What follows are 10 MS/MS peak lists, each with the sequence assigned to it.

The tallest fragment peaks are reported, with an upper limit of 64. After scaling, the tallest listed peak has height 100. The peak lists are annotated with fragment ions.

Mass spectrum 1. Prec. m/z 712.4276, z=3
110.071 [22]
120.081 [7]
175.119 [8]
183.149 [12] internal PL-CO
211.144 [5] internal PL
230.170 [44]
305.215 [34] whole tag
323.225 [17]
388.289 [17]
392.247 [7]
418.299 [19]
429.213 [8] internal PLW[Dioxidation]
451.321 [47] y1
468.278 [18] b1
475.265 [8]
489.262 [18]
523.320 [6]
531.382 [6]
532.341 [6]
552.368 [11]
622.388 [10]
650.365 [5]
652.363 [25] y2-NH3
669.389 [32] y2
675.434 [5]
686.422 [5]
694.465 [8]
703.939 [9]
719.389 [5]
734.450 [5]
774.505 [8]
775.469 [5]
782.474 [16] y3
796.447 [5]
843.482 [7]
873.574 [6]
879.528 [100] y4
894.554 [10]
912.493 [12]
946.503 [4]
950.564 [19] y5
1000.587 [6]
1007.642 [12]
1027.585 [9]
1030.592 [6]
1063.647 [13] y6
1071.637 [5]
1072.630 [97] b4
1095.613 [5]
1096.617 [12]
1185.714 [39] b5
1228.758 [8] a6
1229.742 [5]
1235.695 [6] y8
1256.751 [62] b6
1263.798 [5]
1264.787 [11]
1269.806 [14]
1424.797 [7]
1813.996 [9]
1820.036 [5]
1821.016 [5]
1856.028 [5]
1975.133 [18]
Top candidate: [TMTpro]-YK[TMTpro]GDLAPLW[Dioxidation]K[TMTpro]
Estimated confidence: good
Bonds covered: 8 of 9

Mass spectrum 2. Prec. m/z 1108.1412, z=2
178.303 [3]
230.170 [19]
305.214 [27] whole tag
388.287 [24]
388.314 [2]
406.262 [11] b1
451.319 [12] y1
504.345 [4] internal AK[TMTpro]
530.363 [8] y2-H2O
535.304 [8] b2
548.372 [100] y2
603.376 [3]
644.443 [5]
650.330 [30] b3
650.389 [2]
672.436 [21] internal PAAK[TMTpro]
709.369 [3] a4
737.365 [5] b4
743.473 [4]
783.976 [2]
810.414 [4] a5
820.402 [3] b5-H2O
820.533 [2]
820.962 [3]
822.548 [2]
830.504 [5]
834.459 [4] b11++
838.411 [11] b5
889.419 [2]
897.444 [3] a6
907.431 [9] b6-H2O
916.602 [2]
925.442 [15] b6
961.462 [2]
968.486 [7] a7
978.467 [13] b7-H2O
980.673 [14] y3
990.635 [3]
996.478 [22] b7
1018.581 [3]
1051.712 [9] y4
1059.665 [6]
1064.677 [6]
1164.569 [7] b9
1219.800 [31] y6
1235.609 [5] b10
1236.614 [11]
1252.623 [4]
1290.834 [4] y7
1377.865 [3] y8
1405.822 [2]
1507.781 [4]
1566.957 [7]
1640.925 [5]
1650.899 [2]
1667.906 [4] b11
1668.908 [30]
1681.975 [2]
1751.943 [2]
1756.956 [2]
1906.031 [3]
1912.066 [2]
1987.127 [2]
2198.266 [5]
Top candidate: [TMTpro]-TEN[Deamidated]STSAPAAK[TMTpro]PK[TMTpro]
Estimated confidence: firm
Bonds covered: 11 of 12

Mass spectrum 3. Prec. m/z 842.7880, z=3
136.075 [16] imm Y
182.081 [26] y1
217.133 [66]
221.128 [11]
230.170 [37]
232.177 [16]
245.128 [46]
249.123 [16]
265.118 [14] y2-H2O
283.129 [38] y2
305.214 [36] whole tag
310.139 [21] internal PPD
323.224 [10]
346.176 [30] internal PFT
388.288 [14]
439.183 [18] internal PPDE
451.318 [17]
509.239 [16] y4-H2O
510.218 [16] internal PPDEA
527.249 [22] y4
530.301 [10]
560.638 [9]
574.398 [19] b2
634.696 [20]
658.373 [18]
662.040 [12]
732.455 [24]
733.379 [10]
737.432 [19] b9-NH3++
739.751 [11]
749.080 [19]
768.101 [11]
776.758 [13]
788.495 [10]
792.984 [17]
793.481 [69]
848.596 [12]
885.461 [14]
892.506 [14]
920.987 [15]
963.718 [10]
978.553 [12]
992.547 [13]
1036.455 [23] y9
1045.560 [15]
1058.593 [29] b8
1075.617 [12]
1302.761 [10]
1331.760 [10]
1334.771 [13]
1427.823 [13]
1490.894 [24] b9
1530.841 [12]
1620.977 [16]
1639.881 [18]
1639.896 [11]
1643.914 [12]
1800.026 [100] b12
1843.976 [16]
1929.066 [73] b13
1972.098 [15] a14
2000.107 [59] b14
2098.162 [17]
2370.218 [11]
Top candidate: [TMTpro]-LRPGSGGEK[TMTpro]PPDEAPFTY
Estimated confidence: good
Bonds covered: 8 of 17

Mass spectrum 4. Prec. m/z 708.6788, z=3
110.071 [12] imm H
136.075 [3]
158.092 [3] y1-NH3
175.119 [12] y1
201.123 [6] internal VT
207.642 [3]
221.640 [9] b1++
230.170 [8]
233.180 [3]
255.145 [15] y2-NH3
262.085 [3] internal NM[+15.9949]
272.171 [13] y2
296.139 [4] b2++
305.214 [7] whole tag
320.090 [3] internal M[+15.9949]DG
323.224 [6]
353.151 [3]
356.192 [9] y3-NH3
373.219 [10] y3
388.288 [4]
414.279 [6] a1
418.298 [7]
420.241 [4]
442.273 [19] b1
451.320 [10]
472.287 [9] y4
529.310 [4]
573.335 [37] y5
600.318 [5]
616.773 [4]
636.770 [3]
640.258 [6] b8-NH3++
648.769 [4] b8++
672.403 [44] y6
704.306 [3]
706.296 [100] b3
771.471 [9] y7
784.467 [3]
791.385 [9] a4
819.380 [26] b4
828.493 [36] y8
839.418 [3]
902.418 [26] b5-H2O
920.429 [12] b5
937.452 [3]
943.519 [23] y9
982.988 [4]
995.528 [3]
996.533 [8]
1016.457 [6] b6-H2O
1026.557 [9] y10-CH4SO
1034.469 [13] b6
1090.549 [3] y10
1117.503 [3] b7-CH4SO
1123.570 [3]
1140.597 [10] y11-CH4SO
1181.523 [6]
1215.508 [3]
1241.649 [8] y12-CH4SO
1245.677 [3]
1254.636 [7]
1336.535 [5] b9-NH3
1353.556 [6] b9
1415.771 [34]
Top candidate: [+304.2071]-HC[+45.9877]DLTNM[+15.9949]DGVVTVTPR
Estimated confidence: good

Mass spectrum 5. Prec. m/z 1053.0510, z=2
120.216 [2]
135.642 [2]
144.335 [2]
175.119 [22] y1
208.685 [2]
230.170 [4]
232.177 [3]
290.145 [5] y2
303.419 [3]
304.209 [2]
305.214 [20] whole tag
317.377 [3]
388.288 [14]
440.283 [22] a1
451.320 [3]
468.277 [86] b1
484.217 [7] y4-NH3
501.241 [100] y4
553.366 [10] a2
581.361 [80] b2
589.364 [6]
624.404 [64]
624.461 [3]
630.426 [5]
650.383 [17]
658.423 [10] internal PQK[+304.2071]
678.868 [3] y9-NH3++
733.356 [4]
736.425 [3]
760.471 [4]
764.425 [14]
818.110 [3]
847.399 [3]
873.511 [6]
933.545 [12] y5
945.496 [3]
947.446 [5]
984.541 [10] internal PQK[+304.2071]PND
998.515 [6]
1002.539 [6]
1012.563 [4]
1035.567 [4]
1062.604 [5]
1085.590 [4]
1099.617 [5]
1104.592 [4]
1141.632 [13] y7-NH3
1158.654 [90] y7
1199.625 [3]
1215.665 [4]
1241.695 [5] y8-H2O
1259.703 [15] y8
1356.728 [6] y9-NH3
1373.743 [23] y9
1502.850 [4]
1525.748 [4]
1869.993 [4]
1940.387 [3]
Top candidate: [+304.2071]-YLC[+45.9877]NTPQK[+304.2071]PNDR isolated at M+2
Estimated confidence: good

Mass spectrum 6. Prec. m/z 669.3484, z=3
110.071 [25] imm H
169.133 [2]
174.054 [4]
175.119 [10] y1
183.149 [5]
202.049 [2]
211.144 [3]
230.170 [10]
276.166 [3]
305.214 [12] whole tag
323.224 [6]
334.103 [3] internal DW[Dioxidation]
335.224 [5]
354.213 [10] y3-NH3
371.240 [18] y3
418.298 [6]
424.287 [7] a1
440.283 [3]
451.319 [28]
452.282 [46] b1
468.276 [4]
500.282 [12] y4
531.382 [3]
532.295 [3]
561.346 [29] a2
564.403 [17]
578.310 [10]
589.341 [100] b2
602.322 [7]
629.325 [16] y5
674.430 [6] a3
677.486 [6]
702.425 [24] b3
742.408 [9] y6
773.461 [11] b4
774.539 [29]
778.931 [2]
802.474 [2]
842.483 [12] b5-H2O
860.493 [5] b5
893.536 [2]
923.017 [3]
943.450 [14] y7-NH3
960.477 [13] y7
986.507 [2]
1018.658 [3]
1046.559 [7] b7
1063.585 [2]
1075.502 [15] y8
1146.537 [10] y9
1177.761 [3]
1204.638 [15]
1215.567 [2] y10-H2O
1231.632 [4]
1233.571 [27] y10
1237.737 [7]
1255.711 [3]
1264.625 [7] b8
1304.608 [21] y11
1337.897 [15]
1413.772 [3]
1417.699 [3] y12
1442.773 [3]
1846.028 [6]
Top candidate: [TMTpro]-FHLASADW[Dioxidation]IEEPVR
Estimated confidence: good
Bonds covered: 12 of 13

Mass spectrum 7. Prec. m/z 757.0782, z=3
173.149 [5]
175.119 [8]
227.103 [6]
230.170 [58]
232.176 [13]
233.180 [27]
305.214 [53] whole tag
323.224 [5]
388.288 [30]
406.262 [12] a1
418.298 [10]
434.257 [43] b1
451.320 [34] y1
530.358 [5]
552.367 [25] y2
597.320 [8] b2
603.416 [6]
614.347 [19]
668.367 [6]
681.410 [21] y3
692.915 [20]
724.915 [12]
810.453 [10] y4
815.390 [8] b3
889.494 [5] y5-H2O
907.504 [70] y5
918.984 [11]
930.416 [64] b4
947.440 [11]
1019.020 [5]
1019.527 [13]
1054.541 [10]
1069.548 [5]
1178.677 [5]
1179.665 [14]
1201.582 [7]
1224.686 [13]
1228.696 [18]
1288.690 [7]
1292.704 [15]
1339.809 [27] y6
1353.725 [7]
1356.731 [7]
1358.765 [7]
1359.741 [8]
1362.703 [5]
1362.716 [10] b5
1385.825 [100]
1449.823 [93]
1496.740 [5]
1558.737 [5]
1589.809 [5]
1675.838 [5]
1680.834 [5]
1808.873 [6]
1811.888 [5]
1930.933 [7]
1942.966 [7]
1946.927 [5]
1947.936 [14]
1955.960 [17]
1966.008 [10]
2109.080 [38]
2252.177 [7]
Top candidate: [TMTpro]-EYW[Dioxidation]DK[TMTpro]PEETK[TMTpro]
Estimated confidence: good
Bonds covered: 9 of 9

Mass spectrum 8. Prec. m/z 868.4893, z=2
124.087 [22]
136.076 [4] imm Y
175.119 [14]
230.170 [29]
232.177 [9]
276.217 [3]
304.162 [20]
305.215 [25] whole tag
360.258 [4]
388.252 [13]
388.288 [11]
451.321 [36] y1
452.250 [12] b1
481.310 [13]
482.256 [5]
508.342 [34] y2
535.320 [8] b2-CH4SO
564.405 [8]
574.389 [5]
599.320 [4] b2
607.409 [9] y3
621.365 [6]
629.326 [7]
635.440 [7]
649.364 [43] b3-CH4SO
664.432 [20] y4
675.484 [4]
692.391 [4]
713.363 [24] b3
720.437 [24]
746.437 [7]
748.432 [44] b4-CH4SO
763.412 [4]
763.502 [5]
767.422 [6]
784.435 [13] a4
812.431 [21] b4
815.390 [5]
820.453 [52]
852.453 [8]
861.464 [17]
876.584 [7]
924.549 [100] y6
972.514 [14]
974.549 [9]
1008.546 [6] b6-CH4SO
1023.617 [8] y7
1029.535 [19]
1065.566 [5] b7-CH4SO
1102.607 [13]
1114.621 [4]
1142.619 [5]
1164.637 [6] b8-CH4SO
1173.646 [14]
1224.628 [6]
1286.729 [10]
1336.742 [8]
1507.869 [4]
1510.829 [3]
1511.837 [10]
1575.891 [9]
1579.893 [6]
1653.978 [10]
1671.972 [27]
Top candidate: [TMTpro]-M[Oxidation]FNVPYGVGK[TMTpro]
Estimated confidence: firm
Bonds covered: 8 of 9

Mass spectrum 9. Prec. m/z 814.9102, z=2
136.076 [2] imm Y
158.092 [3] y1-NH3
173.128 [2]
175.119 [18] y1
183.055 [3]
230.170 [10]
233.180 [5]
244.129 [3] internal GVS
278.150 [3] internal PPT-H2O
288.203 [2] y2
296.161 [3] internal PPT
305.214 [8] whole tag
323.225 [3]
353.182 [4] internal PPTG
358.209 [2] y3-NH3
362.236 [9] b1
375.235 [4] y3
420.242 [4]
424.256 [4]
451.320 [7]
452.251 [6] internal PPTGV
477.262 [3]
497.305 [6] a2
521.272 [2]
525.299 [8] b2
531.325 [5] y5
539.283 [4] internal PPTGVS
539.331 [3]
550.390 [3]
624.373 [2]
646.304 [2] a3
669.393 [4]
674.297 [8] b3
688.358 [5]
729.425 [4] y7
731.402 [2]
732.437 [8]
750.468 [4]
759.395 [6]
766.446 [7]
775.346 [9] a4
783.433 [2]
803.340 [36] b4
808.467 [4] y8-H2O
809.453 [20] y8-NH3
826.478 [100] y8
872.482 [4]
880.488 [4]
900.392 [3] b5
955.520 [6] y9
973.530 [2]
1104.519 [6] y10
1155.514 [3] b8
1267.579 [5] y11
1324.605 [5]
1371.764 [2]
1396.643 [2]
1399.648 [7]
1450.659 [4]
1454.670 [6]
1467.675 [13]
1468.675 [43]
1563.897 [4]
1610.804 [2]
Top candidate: [+304.2071]-GYC[+45.9877]EPPTGVSLR
Estimated confidence: good

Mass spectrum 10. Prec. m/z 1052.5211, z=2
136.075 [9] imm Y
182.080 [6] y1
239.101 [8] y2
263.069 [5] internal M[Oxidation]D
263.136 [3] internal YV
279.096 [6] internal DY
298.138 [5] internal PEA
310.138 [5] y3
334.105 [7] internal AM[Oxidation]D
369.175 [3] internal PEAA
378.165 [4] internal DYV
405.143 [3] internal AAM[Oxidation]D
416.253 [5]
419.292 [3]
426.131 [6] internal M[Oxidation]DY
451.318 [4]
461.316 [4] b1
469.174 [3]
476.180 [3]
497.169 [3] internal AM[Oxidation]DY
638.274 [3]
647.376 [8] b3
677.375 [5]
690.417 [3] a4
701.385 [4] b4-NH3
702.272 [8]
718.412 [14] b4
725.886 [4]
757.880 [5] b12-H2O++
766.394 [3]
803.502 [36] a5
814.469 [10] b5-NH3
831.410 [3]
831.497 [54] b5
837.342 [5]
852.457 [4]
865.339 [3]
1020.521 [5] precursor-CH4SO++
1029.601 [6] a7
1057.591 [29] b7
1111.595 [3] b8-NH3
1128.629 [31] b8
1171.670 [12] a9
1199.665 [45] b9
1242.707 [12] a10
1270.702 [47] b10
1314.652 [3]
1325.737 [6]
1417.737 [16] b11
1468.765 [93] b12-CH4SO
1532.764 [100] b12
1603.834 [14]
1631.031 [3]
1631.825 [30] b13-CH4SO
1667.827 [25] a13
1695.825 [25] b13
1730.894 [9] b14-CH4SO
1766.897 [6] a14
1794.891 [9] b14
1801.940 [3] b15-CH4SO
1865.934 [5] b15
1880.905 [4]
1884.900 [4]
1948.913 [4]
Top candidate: [TMTpro]-RGEAIPEAAAM[Oxidation]DYVAGY
Estimated confidence: firm
Bonds covered: 14 of 16

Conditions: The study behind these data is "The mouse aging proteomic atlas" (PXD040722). organism=Mus musculus. The digest was prepared with trypsin. The spectra were recorded on Orbitrap Fusion Lumos.